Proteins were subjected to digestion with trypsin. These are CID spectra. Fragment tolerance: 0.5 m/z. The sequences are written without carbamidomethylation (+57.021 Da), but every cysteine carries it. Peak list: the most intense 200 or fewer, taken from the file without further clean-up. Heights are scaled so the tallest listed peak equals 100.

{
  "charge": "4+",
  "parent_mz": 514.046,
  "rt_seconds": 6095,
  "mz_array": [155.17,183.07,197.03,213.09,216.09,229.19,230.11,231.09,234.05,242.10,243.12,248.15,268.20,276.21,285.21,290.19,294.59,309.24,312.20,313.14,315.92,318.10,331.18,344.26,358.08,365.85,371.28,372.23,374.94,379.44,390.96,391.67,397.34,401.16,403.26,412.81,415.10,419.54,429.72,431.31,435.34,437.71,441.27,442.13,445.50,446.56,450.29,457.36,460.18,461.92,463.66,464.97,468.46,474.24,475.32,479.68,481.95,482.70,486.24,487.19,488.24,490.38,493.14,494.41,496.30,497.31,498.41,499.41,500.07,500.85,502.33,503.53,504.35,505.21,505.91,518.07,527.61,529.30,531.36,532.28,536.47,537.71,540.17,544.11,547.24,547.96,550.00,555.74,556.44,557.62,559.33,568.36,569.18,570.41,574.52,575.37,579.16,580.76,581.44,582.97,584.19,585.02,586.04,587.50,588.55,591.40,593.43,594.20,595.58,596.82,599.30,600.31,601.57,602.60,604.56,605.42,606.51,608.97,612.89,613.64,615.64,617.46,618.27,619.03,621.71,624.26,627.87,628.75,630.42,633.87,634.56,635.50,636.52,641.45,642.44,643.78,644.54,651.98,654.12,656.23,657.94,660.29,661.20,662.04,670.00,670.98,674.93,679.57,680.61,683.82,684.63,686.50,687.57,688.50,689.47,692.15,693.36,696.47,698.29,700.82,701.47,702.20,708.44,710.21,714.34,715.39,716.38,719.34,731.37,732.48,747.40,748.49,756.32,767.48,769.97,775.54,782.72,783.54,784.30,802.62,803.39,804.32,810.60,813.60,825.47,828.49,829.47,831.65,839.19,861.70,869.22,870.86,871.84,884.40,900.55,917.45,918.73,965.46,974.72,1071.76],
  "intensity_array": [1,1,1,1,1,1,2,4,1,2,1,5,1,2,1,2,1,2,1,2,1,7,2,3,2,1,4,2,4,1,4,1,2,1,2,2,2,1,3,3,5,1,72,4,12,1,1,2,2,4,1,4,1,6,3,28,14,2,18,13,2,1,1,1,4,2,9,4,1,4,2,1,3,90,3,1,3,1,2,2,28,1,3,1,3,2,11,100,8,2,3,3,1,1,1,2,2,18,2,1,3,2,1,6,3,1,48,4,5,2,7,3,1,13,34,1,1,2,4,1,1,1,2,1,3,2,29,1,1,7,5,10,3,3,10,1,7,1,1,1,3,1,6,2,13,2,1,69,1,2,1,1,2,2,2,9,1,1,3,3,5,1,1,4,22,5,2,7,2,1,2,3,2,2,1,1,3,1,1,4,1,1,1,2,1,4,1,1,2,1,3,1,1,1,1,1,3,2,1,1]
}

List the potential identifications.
{"QFLDLDNK[Label:13C(6)15N(2)]PILIHTLEK[Label:13C(6)15N(2)]": "90%", "QFLDIDNK[Label:13C(6)15N(2)]PILIHTIEK[Label:13C(6)15N(2)]": "5%"}

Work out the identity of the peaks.
555.74 is y14+++; 441.27 is y11+++; 593.43 is y15+++; 604.56 is y10++; 536.47 is y9++; 479.68 is y12+++ or y8-NH3++; 714.34 is b6-H2O; 486.24 is b4-H2O; 550.00 is y14-H2O+++ or y14-NH3+++; 642.44 is y16+++; 635.50 is y5; 498.41 is y4; 248.15 is a2; 499.41 is y4 isotope; 748.49 is y6; 504.35 is b4; 636.52 is y5 isotope; 276.21 is b2

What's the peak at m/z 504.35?
The signal at m/z 504.35 is annotated b4: the first 4 residues (QFLD), charge 1+.

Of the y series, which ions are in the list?
y4, y5, y6, y9, y10, y11, y14, y15 and y16.

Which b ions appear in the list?
b2 and b4.